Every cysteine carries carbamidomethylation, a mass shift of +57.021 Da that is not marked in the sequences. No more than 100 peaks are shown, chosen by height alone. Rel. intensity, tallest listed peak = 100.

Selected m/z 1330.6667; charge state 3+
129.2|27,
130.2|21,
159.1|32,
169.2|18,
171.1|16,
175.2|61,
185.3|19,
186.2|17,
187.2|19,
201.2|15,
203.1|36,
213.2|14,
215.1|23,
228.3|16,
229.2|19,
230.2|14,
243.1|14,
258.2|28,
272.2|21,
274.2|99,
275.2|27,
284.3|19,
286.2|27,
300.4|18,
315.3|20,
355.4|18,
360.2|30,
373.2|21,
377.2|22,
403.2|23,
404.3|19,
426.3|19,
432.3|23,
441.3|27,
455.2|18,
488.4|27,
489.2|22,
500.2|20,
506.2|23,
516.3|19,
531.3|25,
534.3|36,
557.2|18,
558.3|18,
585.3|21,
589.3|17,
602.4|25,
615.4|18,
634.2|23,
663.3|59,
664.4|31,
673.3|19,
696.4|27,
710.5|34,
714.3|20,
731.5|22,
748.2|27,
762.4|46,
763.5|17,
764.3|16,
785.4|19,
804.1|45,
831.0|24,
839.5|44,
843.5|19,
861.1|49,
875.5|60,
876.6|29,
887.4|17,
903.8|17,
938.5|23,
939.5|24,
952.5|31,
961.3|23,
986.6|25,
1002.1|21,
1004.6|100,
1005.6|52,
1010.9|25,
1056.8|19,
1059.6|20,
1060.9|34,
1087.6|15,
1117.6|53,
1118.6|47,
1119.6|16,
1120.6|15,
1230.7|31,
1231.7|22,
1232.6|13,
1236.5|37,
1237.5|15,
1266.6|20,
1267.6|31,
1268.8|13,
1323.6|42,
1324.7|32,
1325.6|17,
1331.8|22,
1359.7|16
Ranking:
#1 LTKPHEANLDGIFGLLSNVVWTNFGPCAVEGFETTR (confidence 90%)
Modified residues: only the fixed ones | Chemical formula: C180H273N47O54S | Monoisotopic mass: 3988.9782 Da | Error: +0.0 ppm | Cleavages seen: 14 of 35 | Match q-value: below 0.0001 | Protein: 2,3,4,5-tetrahydropyridine-2,6-dicarboxylate N-succinyltransferase (dapD, A0R2G5) | Protein positions: 93-128 | Taxon: Mycolicibacterium smegmatis
Assigned peaks:
- immonium W, 159.1
- y1, 175.2
- a2, 187.2
- y2-H2O, 258.2
- a3, 315.3
- y3-NH3, 360.2
- y3, 377.2
- y4, 506.2
- y10++, 585.3
- y6, 710.5
- b15++, 804.1
- y7, 839.5
- y15++, 843.5
- y8, 938.5
- b18++, 961.3
- b9-H2O, 986.6
- b9, 1004.6
- b9 M+1, 1005.6
- b19++, 1010.9
- y11, 1266.6
- y12, 1323.6
- y12 M+1, 1324.7

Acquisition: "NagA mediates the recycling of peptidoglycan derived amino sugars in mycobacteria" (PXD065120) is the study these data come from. The origin of the sample is Mycolicibacterium smegmatis. Sample details: material: whole cells; medium: Middlebrook 7H9; time: mid-exponential phase (OD600 0.8); genotype: wild type. The digestion used trypsin. Recorded on Orbitrap Fusion. Fragments were measured at unit resolution, so match them within 0.5 m/z.